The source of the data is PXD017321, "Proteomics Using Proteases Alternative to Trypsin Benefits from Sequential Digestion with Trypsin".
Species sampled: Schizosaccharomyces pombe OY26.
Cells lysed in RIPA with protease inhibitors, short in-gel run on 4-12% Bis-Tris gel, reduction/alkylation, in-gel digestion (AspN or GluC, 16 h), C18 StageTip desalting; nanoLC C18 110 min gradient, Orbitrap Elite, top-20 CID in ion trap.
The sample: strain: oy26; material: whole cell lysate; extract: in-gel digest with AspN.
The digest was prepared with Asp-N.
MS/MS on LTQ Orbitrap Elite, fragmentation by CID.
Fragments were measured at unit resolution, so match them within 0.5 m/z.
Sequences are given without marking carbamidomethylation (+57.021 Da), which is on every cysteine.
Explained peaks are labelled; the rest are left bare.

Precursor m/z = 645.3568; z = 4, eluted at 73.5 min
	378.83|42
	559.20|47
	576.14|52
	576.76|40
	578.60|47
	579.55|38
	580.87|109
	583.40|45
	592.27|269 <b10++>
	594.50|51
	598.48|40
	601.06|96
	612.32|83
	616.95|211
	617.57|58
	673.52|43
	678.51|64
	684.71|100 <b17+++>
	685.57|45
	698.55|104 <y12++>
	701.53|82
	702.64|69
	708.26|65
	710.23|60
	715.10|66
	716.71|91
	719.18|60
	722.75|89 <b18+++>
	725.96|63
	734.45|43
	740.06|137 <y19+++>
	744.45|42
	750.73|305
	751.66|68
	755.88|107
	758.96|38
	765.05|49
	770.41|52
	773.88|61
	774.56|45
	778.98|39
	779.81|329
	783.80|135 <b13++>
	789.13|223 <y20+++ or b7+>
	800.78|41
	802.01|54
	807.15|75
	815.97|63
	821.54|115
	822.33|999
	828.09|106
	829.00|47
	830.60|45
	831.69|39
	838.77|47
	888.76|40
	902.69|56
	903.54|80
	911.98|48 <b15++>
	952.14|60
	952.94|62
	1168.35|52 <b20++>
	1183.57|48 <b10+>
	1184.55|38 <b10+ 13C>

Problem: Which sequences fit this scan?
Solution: DVFAKVEQEHPWVKETKLVAKP
Match probability: 0.99

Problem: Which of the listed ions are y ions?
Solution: y12 and y19.

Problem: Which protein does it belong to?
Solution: Probable ATP-citrate synthase subunit 2 (SPAC22A12.16, O13907), residues 66 to 87.

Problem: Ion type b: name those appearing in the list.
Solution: b10, b13, b15, b17, b18 and b20.

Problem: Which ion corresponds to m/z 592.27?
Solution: m/z 592.27 corresponds to b10++, i.e. the first 10 residues (DVFAKVEQEH), charge 2+.